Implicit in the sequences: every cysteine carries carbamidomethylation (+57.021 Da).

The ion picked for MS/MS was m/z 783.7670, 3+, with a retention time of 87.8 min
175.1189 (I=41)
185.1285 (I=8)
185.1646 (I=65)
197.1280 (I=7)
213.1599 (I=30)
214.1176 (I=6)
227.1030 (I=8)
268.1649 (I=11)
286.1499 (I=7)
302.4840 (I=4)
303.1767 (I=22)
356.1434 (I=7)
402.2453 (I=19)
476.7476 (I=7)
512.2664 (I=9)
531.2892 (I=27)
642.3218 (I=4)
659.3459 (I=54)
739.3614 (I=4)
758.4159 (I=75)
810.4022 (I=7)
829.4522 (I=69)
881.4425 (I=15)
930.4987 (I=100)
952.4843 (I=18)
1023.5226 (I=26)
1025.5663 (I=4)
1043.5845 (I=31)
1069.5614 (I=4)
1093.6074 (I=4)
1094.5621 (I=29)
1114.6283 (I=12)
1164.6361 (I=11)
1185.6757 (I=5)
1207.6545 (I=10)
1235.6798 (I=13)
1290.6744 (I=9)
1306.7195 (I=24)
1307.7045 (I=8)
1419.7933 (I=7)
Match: LVPEEVRGAAAAAALTAVQEVQR
Chance of being right: 99%
Other candidates: none in contention
Elemental formula: C101H173N31O33
Error: -0.9 ppm
Share of listed intensity explained: 80%
Backbone bonds with an ion: 13 of 22
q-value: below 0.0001
From protein: Cell division ATP-binding protein FtsE (ftsE, A0A4Y4B7T2)
Location: 234-256
Precursor neutral mass: 2348.279 Da
Order taken from the database: L1-V2, P3-A11
Annotation:
175.1189 (I=41) [y1]
185.1285 (I=8) [internal-AL]
185.1646 (I=65) [a2]
197.1280 (I=7) [internal-VP]
213.1599 (I=30) [b2]
214.1176 (I=6) [internal-AAA]
227.1030 (I=8) [internal-PE]
268.1649 (I=11) [unknown]
286.1499 (I=7) [y2-NH3]
302.4840 (I=4) [unknown]
303.1767 (I=22) [y2]
356.1434 (I=7) [internal-PEE]
402.2453 (I=19) [y3]
476.7476 (I=7) [unknown]
512.2664 (I=9) [unknown]
531.2892 (I=27) [y4]
642.3218 (I=4) [y5-NH3]
659.3459 (I=54) [y5]
739.3614 (I=4) [unknown]
758.4159 (I=75) [y6]
810.4022 (I=7) [unknown]
829.4522 (I=69) [y7]
881.4425 (I=15) [unknown]
930.4987 (I=100) [y8]
952.4843 (I=18) [unknown]
1023.5226 (I=26) [unknown]
1025.5663 (I=4) [y9-H2O]
1043.5845 (I=31) [y9]
1069.5614 (I=4) [unknown]
1093.6074 (I=4) [b11]
1094.5621 (I=29) [unknown]
1114.6283 (I=12) [y10]
1164.6361 (I=11) [b12]
1185.6757 (I=5) [unknown]
1207.6545 (I=10) [unknown]
1235.6798 (I=13) [b13]
1290.6744 (I=9) [unknown]
1306.7195 (I=24) [b14]
1307.7045 (I=8) [unknown]
1419.7933 (I=7) [b15]

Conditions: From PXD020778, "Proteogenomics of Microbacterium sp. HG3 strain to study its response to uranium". Sample source (organism): Microbacterium sp. Experimental condition: strain: HG3. For digestion, trypsin was used. Acquisition instrument: Q Exactive HF.